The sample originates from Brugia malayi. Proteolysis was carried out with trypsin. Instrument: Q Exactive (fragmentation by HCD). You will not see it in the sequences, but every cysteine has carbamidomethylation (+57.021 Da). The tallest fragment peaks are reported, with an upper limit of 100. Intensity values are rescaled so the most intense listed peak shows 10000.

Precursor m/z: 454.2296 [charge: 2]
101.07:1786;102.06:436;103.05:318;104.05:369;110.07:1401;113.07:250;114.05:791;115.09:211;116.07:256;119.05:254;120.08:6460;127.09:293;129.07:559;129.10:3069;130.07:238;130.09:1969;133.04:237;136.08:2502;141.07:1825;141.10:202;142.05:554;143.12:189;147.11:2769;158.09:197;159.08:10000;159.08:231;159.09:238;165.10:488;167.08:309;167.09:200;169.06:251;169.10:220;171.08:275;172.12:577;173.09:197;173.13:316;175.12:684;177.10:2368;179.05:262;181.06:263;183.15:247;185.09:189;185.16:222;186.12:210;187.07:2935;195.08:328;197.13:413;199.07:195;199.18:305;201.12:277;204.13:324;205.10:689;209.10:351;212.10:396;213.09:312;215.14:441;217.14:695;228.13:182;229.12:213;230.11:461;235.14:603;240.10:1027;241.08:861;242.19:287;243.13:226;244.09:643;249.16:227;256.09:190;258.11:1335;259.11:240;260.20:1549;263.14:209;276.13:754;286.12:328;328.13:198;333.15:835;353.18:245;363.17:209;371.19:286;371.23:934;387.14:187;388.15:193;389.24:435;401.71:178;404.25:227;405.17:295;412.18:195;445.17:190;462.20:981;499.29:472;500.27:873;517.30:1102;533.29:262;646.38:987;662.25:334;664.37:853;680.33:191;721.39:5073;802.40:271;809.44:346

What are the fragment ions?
{"y1+ +K": 147.11, "y2+ +L": 260.20, "y3+ +E": 389.24, "y4+ +Q": 517.30, "y5+ +F": 664.37, "y6+ +G": 721.39, "b2+ +DA": 187.07, "b3+ +G": 244.09, "y1-H2O+": 129.10, "y1-NH3+": 130.09, "y2-H2O+": 242.19, "y3-H2O+": 371.23, "y4-H2O+": 499.29, "y4-NH3+": 500.27, "b2-H2O+": 169.06, "a2+": 159.08, "internal AG": 129.07, "internal GF-CO": 177.10, "internal GF": 205.10, "internal EL-CO": 215.14, "internal QE-CO": 230.11, "internal QE-H2O": 240.10, "internal EL": 243.13, "internal QE": 258.11, "internal FQ": 276.13, "internal GFQ": 333.15, "internal QEL-H2O": 353.18, "internal QEL": 371.19, "internal FQE": 405.17, "internal GFQE": 462.20, "Imm-Q": 101.07, "Imm-E": 102.06, "Imm-F": 120.08}

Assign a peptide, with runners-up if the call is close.
DAGFQELK
Match confidence: 0.99